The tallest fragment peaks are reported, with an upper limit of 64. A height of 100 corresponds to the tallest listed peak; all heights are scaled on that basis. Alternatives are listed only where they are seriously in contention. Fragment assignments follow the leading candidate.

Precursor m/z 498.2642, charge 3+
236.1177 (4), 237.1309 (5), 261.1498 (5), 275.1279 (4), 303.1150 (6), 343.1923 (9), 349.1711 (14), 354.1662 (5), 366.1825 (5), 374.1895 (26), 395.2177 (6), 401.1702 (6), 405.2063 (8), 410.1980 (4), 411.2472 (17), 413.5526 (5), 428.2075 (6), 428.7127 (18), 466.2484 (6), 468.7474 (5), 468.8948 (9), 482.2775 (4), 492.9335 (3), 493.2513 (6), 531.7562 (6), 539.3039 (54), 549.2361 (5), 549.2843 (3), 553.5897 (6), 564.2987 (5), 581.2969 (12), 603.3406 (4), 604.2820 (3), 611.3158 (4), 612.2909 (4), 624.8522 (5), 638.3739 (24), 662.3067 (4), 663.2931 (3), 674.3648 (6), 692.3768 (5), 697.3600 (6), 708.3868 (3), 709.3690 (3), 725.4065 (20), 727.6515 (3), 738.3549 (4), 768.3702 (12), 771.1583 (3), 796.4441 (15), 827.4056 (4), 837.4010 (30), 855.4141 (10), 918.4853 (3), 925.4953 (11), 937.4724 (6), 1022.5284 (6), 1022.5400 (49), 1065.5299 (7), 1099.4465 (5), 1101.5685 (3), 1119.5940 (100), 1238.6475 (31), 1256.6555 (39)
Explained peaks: y3 +VHR = 411.25, y4 +Q = 539.30, y5 +V = 638.37, y6 +S = 725.41, y7 +A = 796.44, y8 +E = 925.50, y9 +P = 1022.54, y10 +P = 1119.59, y11 +H = 1256.66, y12²⁺ +H = 697.36, b2 +VH = 237.13, b3 +H = 374.19, b6²⁺ +PPE = 349.17, b7 +A = 768.37, b8 +S = 855.41, b8²⁺ = 428.21, y6-NH3 = 708.39, y10-H2O = 1101.57, y11-H2O = 1238.65, b8-H2O = 837.40, b10-NH3 = 1065.53, int. HH = 275.13, int. PPEASV = 581.30
Possible peptides:
  VHHPPEASVQVHR	99%
Precursor mass error: +0.9 ppm | From protein: Latent-transforming growth factor beta-binding protein 3 (LTBP3, Q9NS15) | Protein positions: 232-244 | Residues the ladder does not order: V11-R13

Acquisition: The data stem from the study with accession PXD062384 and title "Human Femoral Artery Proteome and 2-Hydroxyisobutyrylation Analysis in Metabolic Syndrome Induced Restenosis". The sample under study is from Homo sapiens. Digested with trypsin. Mass spectrometer: timsTOF Pro. Fragment peaks have been charge-reduced to 1+ wherever their charge could be determined.